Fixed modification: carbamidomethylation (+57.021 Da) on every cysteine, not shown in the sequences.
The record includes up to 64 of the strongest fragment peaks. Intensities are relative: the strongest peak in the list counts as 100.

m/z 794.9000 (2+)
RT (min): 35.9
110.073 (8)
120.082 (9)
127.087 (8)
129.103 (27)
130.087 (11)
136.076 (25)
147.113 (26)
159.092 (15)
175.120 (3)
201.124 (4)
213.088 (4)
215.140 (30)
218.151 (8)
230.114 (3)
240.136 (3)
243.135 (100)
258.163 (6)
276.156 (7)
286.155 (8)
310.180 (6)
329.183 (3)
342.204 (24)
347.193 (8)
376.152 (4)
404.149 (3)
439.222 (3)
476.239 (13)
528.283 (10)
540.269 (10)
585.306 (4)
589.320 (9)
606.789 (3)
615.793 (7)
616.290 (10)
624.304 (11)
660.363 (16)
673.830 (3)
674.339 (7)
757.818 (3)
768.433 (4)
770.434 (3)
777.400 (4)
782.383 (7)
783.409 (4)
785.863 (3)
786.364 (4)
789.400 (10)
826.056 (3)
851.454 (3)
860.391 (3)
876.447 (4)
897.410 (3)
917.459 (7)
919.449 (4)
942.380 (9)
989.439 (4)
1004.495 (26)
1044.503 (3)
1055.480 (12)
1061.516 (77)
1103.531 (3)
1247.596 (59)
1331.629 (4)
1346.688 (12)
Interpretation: LEVWGSQEALEEAK - 99%
Modifications: none
Molecular formula: C70H109N17O25
Theoretical neutral mass: 1587.7781 Da
Precursor error: +4.7 ppm
Share of listed intensity explained: 73%
Backbone bonds with an ion: 12 of 13
Organism: Homo sapiens
Residues the ladder does not order: L1-E2
Fragment matches: b2 = 243.14, y10 = 1061.52, y11 = 1247.60, a2 = 215.14, y1-H2O = 129.10, y1 = 147.11, y9 = 1004.50, b3 = 342.20, y6 = 660.36, imm(W) = 159.09, y4 = 476.24, y1-NH3 = 130.09, y11(2+) = 624.30, y7 = 789.40, b4 = 528.28, y11-NH3(2+) isotope = 616.29, y5 = 589.32, internal-VW = 286.16, y3 = 347.19, y2 = 218.15, y11-NH3(2+) = 615.79, y8 = 917.46, b7-H2O = 782.38, internal-VW-CO = 258.16, y2-NH3 = 201.12, b5 = 585.31, y12(2+) = 673.83, y3-H2O = 329.18

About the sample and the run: Sampled organism(s): Homo sapiens. The peptide ions were fragmented by HCD.